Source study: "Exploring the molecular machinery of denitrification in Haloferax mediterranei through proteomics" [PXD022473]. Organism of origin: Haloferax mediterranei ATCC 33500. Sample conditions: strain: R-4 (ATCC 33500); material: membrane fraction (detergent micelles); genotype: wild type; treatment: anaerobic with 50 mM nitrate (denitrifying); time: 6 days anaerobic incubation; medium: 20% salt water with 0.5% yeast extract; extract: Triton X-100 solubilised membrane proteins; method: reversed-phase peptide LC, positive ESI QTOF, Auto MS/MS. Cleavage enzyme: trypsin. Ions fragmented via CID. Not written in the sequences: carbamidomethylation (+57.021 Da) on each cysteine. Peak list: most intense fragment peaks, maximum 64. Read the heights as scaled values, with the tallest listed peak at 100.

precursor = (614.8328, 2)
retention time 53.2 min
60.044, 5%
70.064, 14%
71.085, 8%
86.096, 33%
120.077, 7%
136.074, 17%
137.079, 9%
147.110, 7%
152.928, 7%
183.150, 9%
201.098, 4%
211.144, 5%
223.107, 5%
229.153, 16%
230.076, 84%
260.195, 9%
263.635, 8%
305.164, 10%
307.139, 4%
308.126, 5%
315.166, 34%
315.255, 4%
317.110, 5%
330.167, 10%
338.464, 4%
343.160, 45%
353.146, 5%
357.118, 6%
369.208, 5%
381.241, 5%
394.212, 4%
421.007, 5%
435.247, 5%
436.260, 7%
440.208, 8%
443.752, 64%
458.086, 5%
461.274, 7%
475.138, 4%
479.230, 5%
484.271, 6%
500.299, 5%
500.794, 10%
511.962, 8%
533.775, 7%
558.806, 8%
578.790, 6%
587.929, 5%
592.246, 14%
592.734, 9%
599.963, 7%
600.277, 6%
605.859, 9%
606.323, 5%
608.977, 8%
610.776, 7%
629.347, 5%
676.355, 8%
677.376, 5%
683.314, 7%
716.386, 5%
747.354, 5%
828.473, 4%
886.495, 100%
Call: DGGLPINTSGGLK, probability 99%
PTMs: none
Precursor error: +4.2 ppm
Matched intensity: 60%
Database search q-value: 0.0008
Source protein: 3-ketoacyl-CoA thiolase (bktBa, I3RA72)
Residues: 315-327
Taxon: Haloferax mediterranei
Precursor neutral mass: 1227.651 Da
Order not fixed by the main ion series: D1-G3, N7-T8, S9-G11
Ion assignments:
immonium S: 60.044
immonium P: 70.064
immonium L/I: 86.096
y1: 147.110
LP-28 internal: 183.150
LP internal: 211.144
b3: 230.076
y2: 260.195
a4: 315.166
y7-17^2: 330.167
b4: 343.160
y9-17^2: 435.247
b5: 440.208
y9^2: 443.752
y5: 461.274
y10^2: 500.299
p-17^2: 606.323
y7: 676.355
y9: 886.495